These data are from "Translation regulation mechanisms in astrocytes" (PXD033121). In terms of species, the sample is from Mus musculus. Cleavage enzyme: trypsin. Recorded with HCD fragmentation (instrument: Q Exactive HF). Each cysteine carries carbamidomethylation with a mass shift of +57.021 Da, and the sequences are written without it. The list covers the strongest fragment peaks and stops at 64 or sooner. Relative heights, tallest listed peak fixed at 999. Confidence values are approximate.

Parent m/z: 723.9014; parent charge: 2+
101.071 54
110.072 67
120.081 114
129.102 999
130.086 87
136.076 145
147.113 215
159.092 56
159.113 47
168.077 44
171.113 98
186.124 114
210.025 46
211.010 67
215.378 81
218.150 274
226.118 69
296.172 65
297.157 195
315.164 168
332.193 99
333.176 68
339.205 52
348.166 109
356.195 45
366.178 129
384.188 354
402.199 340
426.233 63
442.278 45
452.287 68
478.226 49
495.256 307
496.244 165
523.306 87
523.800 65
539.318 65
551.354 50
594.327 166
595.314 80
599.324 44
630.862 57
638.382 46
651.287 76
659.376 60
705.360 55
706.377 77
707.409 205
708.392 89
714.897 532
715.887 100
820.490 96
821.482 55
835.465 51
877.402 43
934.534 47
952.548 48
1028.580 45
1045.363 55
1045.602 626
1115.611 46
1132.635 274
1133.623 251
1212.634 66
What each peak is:
147.113 → y1
218.150 → y2
333.176 → y3
496.244 → y4
595.314 → y5
708.392 → y6
821.482 → y7
523.800 → y9(2+)
1133.623 → y10
129.102 → y1-H2O
130.086 → y1-NH3
315.164 → y3-H2O
478.226 → y4-H2O
1028.580 → y9-H2O
1115.611 → y10-H2O
168.077 → b2-H2O
296.172 → b3-H2O
297.157 → b3-NH3
384.188 → b4-NH3
835.465 → b8-NH3
934.534 → b9-NH3
1212.634 → b11-NH3
101.071 → a1
714.897 → precursor-H2O(2+)
339.205 → internal-PQL
426.233 → internal-SPQL
452.287 → internal-PQLL
551.354 → internal-PQLLV
136.076 → imm(Y)
Proposed sequence: QGKSPQLLVYDAK (confidence 99%)
Theoretical neutral mass: 1445.7878 Da; Precursor error: +0.3 ppm; Bonds covered: 9 of 12; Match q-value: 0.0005; Protein's organism: Mus musculus; Precursor neutral mass: 1445.788 Da; Order taken from the database: Q1-K3, P5-Q6